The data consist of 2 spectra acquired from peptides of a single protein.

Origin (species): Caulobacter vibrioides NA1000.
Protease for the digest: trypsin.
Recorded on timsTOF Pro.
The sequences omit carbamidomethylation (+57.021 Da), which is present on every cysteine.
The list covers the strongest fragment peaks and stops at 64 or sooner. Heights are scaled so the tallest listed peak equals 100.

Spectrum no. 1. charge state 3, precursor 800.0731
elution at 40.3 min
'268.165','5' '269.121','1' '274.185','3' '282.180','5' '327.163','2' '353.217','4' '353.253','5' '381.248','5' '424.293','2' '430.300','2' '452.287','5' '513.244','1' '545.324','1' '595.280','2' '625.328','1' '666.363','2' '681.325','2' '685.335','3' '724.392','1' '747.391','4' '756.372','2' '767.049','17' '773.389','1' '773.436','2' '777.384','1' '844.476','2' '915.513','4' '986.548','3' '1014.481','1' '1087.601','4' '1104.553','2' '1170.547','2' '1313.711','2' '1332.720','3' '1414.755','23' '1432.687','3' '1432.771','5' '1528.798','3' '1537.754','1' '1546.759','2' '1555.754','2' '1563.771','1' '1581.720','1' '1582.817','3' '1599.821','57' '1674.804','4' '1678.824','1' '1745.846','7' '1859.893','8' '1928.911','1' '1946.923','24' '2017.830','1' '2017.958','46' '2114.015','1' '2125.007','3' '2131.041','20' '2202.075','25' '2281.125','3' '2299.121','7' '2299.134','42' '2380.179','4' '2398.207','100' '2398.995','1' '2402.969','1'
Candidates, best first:
* VPAIASNAELAQELEDMRGEVR [0.99]
Interpreted peaks: 2398.207: precursor; 2017.958: y18; 2299.134: y21; 2202.075: y20; 1946.923: y17; 2131.041: y19; 767.049: y21+++; 1859.893: y16; 1745.846: y15; 381.248: b4; 452.287: b5; 353.253: a4; 282.180: int(PAI); 268.165: b3; 353.217: int(PAIA); 747.391: y6; 1674.804: y14; 1432.687: y12; 2281.125: y21-H2O; 274.185: y2; 2125.007: b20; 1104.553: y9; 424.293: a5; 681.325: y11++; 1928.911: y17-H2O; 773.389: y13++; 2114.015: y19-NH3; 724.392: b8

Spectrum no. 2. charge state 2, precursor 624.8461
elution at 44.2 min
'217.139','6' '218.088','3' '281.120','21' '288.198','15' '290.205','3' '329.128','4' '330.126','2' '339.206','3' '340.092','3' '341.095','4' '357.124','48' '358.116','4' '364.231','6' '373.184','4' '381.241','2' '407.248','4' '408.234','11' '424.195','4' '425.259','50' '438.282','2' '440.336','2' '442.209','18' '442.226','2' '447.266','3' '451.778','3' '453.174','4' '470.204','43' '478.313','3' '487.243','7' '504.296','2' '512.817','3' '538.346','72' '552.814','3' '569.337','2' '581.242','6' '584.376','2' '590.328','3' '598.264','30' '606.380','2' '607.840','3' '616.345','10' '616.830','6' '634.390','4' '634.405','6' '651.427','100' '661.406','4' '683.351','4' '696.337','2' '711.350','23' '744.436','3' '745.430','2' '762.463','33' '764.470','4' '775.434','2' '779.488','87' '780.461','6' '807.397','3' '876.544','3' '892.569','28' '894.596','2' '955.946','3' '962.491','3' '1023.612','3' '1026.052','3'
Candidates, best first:
* [Gln->pyro-Glu]-QNMLQLIHLR [0.99]
Interpreted peaks: 651.427: y5; 779.488: y6; 538.346: y4; 425.259: y3; 357.124: b3; 470.204: b4; 762.463: y6-NH3; 598.264: b5; 892.569: y7; 711.350: b6; 442.209: a4; 288.198: y2; 408.234: y3-NH3; 581.242: b5-NH3; 364.231: int(LIH); 634.405: y5-NH3; 329.128: a3; 407.248: y3-H2O; 453.174: b4-NH3; 683.351: a6; 807.397: b7-NH3; 340.092: b3-NH3; 1023.612: y8; 569.337: y9++; 438.282: y7-NH3++

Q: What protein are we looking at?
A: histidine kinase (CCNA_01846, A0A0H3C988).

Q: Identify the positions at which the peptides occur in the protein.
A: QNMLQLIHLR (35-44), VPAIASNAELAQELEDMRGEVR (257-278).

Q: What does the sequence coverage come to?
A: Coverage: 32 of 448 residues, 7%.